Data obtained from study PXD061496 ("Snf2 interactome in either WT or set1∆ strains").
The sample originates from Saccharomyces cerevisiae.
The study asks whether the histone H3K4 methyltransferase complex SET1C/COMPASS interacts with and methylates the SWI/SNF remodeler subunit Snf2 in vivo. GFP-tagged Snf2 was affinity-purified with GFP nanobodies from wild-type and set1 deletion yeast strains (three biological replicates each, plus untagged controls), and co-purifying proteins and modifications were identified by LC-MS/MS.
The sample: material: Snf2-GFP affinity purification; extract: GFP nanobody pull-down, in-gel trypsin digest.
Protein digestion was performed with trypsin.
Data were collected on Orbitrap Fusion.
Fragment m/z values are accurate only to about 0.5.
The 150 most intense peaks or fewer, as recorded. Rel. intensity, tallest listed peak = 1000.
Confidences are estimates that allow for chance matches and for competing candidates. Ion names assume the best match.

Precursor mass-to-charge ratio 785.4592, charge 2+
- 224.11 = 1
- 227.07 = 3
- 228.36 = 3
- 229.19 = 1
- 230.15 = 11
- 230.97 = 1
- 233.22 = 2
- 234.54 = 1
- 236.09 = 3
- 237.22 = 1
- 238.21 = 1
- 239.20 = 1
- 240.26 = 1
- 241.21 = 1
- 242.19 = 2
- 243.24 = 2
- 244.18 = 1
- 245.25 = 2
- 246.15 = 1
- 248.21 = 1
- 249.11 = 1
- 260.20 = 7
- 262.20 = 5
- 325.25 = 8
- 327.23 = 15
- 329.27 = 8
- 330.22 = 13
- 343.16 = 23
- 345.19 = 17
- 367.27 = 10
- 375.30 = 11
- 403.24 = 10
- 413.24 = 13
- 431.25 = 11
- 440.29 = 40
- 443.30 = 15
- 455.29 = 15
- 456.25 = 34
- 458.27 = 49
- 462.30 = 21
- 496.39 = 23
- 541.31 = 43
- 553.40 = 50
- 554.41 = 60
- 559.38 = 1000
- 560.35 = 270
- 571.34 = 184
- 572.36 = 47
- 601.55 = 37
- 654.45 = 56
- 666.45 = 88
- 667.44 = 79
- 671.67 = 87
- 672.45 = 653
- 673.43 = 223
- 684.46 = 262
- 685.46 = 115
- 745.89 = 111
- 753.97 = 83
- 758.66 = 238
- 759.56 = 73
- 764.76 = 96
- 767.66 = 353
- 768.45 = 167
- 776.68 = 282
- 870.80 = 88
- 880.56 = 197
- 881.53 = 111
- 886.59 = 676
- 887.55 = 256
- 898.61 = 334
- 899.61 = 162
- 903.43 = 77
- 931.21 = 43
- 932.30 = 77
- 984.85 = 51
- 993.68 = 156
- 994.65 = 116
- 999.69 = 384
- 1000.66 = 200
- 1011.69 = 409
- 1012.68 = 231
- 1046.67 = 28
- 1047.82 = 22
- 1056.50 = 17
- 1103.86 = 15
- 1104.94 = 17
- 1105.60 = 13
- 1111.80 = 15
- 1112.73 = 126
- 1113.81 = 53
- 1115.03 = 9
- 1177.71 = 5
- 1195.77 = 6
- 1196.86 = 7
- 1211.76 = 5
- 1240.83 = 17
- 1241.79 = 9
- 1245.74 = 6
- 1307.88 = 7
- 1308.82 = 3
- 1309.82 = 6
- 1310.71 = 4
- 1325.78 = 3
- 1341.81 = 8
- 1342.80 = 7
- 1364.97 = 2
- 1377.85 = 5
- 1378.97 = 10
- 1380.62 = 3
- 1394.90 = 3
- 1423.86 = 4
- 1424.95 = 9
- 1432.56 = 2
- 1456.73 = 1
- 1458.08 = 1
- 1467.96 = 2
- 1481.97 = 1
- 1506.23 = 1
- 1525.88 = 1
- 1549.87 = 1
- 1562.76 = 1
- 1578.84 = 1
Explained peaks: y4 (462.30), y5 (559.38), y6 (672.45), y8 (886.59), y9 (999.69), y10 (1112.73), y12²⁺ (671.67), b4 (458.27), b5 (571.34), b6 (684.46), b8 (898.61), b9 (1011.69), y5-H2O (541.31), y6-H2O (654.45), b4-H2O (440.29), b5-H2O (553.40), b5-NH3 (554.41), b6-H2O (666.45), b8-H2O (880.56), b9-H2O (993.68), parent-H2O²⁺ (776.68), y5 13C (560.35), b5 13C (572.36), y6 13C (673.43), b6 13C (685.46), y8 13C (887.55), b8 13C (899.61), y9 13C (1000.66), b9 13C (1012.68), y10 13C (1113.81)
Proposed peptides:
- LDTQLITLLPSS[Formyl]LK, more likely than not
- LDTQLITLLPS[Formyl]SLK, less likely
These differ only in where the modification sits.
From protein: Transcription regulatory protein SNF12 (SNF12, P53628); Organism: Saccharomyces cerevisiae